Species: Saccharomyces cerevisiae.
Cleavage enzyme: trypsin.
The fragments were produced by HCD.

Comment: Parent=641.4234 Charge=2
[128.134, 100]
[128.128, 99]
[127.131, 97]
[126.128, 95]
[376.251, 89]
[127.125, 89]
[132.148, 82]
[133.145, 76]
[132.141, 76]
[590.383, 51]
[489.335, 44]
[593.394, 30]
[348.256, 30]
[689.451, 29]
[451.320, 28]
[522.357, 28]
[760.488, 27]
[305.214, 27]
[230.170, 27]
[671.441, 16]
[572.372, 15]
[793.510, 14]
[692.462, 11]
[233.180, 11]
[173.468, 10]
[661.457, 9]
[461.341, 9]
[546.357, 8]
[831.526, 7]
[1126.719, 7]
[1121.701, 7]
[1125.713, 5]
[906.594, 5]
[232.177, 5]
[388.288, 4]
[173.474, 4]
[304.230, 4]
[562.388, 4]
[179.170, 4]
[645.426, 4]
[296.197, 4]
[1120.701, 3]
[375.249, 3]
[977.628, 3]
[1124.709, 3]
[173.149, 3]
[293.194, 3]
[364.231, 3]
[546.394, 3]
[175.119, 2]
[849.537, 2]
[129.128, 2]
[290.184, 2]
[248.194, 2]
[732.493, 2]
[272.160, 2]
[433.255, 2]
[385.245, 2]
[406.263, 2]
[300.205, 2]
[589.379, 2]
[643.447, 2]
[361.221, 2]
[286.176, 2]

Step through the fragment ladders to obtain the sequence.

A neutral mass of 1280.832 Da follows from the precursor at m/z 641.4234 with charge 2+.

Here is the y series, read from the C-terminus and starting from water plus a proton (19.018):
y1 451.320: +432.302 = K(+304.21)
y2 522.357: +71.037 = A
y3 593.394: +71.037 = A
y4 692.462: +99.068 = V
y5 793.510: +101.048 = T
y6 906.594: +113.084 = L/I
Remainder from the last y ion to MH+: 375.25 = A with the terminal +304.21

b ions in order from the N-terminus, measured from a proton (1.007):
b1 376.251: +375.244 = A with the terminal +304.21
b2 489.335: +113.084 = L/I
b3 590.383: +101.048 = T
b4 689.451: +99.068 = V
b5 760.488: +71.037 = A
b6 831.526: +71.038 = A
From the last b ion to the whole peptide (MH+ - H2O): 432.30 = K(+304.21)

Answer: the peptide is [+304.2054]-AITVAAK[+304.2054], with calculated mass 1280.828 Da. Caveat: nothing in these steps tells L from I.

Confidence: 0.99
Ion assignments:
  451.32 y1
  522.36 y2
  593.39 y3
  692.46 y4
  793.51 y5
  906.59 y6
  376.25 b1
  489.34 b2
  590.38 b3
  689.45 b4
  760.49 b5
  831.53 b6
  572.37 b3-H2O
  671.44 b4-H2O
  348.26 a1
  461.34 a2
  562.39 a3
  661.46 a4
  732.49 a5
  272.16 internal TVA
  385.25 internal ITVA
  305.21 tag ion